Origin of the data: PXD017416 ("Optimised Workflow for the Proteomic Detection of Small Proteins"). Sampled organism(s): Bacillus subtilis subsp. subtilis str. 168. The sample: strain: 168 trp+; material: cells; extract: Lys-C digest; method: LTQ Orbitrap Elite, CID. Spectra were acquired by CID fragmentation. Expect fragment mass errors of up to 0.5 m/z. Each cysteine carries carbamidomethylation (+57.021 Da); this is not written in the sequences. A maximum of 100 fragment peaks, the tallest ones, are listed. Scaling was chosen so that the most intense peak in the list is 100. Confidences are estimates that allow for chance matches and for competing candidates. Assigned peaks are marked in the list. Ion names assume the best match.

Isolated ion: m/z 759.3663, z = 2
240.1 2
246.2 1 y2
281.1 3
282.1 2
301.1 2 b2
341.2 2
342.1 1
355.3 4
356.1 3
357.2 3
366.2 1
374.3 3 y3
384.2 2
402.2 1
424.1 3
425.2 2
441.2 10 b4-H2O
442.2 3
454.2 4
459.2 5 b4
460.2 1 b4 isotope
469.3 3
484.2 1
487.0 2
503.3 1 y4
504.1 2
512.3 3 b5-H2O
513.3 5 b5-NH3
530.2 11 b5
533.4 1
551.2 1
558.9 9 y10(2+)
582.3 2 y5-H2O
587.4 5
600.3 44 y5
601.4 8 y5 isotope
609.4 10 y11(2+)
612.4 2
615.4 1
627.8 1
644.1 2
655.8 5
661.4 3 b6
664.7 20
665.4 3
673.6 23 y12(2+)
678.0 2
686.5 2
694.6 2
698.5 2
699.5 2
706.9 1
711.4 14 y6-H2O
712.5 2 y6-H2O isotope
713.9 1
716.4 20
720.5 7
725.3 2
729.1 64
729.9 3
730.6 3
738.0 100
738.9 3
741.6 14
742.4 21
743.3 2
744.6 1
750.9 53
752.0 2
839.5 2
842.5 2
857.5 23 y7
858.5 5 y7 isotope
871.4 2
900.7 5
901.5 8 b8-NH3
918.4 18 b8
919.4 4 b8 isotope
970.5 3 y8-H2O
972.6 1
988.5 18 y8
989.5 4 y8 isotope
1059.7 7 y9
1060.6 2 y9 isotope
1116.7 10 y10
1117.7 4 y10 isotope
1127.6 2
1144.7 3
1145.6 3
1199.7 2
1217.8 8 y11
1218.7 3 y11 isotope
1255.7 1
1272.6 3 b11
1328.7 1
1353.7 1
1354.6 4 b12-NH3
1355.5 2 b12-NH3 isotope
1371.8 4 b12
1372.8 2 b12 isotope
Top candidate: [+43.0058]-EQTGAMKEPEQVK
Est. probability: 0.90
Modified residues: carbamylation on the N-terminus
Monoisotopic mass: 1516.7192 Da
Measured neutral mass: 1516.718 Da